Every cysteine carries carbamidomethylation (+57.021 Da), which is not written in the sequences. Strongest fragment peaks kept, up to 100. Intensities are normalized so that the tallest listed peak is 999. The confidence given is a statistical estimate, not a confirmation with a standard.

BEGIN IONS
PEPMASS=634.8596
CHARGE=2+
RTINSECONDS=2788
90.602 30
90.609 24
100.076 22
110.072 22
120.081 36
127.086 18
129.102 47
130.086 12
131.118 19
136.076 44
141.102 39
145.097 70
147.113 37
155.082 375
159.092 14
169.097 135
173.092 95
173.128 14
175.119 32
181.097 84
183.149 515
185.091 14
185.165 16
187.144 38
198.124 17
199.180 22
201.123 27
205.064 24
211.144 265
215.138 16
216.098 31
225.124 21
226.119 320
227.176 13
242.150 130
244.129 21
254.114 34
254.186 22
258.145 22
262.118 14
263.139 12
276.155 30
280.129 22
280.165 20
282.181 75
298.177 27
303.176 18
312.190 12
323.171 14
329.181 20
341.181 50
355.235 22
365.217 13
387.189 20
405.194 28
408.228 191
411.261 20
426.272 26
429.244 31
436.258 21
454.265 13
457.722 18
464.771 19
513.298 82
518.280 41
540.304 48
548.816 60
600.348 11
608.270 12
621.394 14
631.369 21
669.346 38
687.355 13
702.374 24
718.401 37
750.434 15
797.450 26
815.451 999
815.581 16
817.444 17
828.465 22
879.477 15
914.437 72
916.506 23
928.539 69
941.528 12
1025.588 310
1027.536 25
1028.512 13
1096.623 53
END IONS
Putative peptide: ATAPIPSLLEEK (confidence 0.99)
Chemical formula: C57H97N13O19; Theoretical neutral mass: 1267.7024 Da; Precursor mass error: +1.8 ppm; Matched intensity: 79%; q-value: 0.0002; Source protein: 26S proteasome non-ATPase regulatory subunit 1 (PSYICH_LOCUS12569, A0A9P0D726); Protein positions: 272-283; Neutral mass: 1267.705 Da
Assigned peaks: 147.113 (y1), 276.155 (y2), 405.194 (y3), 518.280 (y4), 631.369 (y5), 718.401 (y6), 815.451 (y7), 408.228 (y7²⁺), 928.539 (y8), 464.771 (y8²⁺), 1025.588 (y9), 513.298 (y9²⁺), 1096.623 (y10), 548.816 (y10²⁺), 173.092 (b2), 244.129 (b3), 341.181 (b4), 454.265 (b5), 129.102 (y1-H2O), 130.086 (y1-NH3), 258.145 (y2-H2O), 387.189 (y3-H2O), 540.304 (y10-NH3²⁺), 155.082 (b2-H2O), 226.119 (b3-H2O), 323.171 (b4-H2O), 436.258 (b5-H2O), 145.097 (a2), 426.272 (a5), 141.102 (internal AP-CO), 169.097 (internal AP), 173.128 (internal SL-CO), 183.149 (internal PI-CO), 185.091 (internal PS), 199.180 (internal LL-CO), 201.123 (internal SL), 211.144 (internal PI), 227.176 (internal LL), 280.165 (internal IPS-H2O), 282.181 (internal API), 298.177 (internal IPS), 411.261 (internal IPSL), 621.394 (internal PIPSLL), 669.346 (internal PSLLEE)

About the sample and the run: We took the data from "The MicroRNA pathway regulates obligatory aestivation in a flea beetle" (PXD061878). Sample source (organism): Psylliodes chrysocephalus. Sample conditions: material: whole body, adult females (pool of 4). Proteolysis was carried out with trypsin. Setup: Q Exactive, HCD.